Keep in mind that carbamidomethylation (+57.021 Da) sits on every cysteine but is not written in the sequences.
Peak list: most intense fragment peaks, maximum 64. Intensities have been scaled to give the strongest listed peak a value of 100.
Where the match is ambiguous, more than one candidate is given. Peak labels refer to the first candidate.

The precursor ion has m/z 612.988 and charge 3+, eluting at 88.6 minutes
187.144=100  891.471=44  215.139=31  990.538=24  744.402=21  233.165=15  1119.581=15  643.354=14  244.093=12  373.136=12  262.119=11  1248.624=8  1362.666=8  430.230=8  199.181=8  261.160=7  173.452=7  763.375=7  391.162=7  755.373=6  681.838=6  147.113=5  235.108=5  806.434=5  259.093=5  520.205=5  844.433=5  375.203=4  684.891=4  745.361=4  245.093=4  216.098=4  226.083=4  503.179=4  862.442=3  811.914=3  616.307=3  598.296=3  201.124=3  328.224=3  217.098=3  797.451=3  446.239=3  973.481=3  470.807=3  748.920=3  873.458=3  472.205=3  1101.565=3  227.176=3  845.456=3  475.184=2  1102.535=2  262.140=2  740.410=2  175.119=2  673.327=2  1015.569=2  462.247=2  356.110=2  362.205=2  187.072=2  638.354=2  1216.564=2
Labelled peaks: 147.113 [y1 +K] | 262.140 [y2 +D] | 430.230 [y4 +PA] | 643.354 [y6 +GR] | 744.402 [y7 +T] | 891.471 [y8 +F] | 446.239 [y8(2+)] | 990.538 [y9 +V] | 1119.581 [y10 +E] | 1248.624 [y11 +E] | 1362.666 [y12 +N] | 681.838 [y12(2+)] | 755.373 [y13(2+) +F] | 811.914 [y14(2+) +I] | 215.139 [b2 +TI] | 328.224 [b3 +I] | 873.458 [y8-H2O] | 1101.565 [y10-H2O] | 616.307 [y11-NH3(2+)] | 673.327 [y12-NH3(2+)] | 187.144 [a2] | 187.072 [int. AD] | 199.181 [int. II-CO] | 216.098 [int. NE-CO] | 226.083 [int. NE-H2O] | 227.176 [int. II] | 233.165 [int. IF-CO] | 244.093 [int. NE] | 259.093 [int. EE] | 261.160 [int. IF] | 262.119 [int. FN] | 373.136 [int. NEE] | 375.203 [int. IFN] | 391.162 [int. FNE] | 462.247 [int. FTGR] | 472.205 [int. NEEV] | 520.205 [int. FNEE]
Candidates:
  TIIFNEEVFTGRPADK 99%
PTMs: none
Theoretical neutral mass: 1835.9418 Da
Share of listed intensity explained: 82%
Bonds covered: 12 of 15
Protein match: HMGL-like protein (oadA, D5RB19)
Protein positions: 390-405
Order not fixed by the main ion series: T1-I2, G11-R12, P13-A14

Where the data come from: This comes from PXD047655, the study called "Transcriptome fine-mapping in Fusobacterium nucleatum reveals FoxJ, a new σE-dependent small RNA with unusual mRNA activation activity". The material is from Fusobacterium nucleatum subsp. nucleatum ATCC 23726. Conditions of this sample: strain: ATCC 23726; material: cells; genome: NZ_CP028109.1. Digestion: trypsin. The peptide ions were fragmented by HCD; the mass spectrometer was Orbitrap Fusion.